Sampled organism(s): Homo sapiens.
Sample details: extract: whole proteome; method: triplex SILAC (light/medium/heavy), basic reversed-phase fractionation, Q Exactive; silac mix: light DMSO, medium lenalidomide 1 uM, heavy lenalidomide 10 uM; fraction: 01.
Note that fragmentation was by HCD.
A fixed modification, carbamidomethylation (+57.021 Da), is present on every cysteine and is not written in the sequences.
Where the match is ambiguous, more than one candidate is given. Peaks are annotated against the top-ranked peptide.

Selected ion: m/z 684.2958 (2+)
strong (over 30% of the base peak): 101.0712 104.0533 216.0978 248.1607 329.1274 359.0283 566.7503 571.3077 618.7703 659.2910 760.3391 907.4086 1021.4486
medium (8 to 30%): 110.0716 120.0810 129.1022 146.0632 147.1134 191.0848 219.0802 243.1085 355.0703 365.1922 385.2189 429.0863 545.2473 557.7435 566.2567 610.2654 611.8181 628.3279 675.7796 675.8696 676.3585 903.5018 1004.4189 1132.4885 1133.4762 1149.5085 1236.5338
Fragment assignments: y(1) = 147.1134 | y(2) = 248.1607 | y(3) = 385.2189 | y(4) = 545.2473 | y(5) = 659.2910 | y(6) = 760.3391 | y(7) = 907.4086 | y(8) = 1021.4486 | y(9) = 1149.5085 | y(10) = 1236.5338 | y(10)++ = 618.7703 | b(2) = 219.0802 | y(1)-H2O = 129.1022 | y(8)-NH3 = 1004.4189 | y(9)-NH3 = 1132.4885 | y(9)-H2O++ = 566.2567 | y(9)-NH3++ = 566.7503 | y(10)-NH3++ = 610.2654 | b(3)-H2O = 329.1274 | a(2) = 191.0848 | p-NH3++ = 675.7796 | internal-SQ = 216.0978 | internal-QN = 243.1085 | imm(Q) = 101.0712 | imm(M) = 104.0533 | imm(H) = 110.0716 | imm(F) = 120.0810
Peptide: MSQNFTNCHTK
ID confidence: confident, 99%
Mass error: +0.9 ppm
Intensity explained: 78%
Backbone bonds with an ion: 10 of 10
Source protein: Ras GTPase-activating protein-binding protein 1 (G3BP1, Q13283)
Location: 66-76
Organism: Homo sapiens
Neutral mass: 1366.577 Da
Order taken from the database: none